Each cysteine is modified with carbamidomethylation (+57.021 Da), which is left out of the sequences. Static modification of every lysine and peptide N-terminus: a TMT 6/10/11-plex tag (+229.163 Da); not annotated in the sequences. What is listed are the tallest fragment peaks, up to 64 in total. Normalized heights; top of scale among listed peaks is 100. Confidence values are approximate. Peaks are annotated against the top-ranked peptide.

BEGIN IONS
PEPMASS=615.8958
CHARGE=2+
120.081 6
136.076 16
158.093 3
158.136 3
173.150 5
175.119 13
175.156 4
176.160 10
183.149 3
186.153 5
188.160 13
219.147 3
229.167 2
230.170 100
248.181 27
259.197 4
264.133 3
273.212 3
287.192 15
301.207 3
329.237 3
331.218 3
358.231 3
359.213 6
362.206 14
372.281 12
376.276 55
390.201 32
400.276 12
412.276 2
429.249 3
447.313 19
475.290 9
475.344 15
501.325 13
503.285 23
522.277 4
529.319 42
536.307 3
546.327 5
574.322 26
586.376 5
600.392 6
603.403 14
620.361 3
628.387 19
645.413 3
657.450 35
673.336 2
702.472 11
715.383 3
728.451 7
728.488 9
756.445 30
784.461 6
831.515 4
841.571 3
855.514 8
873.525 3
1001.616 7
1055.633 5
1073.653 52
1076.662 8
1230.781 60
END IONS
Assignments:
  376.28 y1+
  475.34 y2+
  603.40 y3+
  702.47 y4+
  831.52 y5+
  287.19 b1+
  400.28 b2+
  529.32 b3+
  628.39 b4+
  756.45 b5+
  855.51 b6+
  586.38 y3-NH3+
  259.20 a1+
  372.28 a2+
  501.33 a3+
  600.39 a4+
  728.45 a5+
  1230.78 p+
  230.17 intact tag
Possible sequences:
1. GLEVQVK (99%)
Formula: C50[13C]8H101N11[15N]2O15
Calculated mass: 1229.7749 Da
Bonds covered: 6 of 6
Observed mass: 1229.777 Da

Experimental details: Conditions of this sample: organism: Eulimnogammarus cyaneus; material: whole body; mixed conditions: heat shock (24.6 °C, 24 h), control 6 °C before and after exposition, pooled reference. Digestion was done with trypsin. Instrument of acquisition: Q Exactive. Note that fragments of known charge are reported as if singly charged.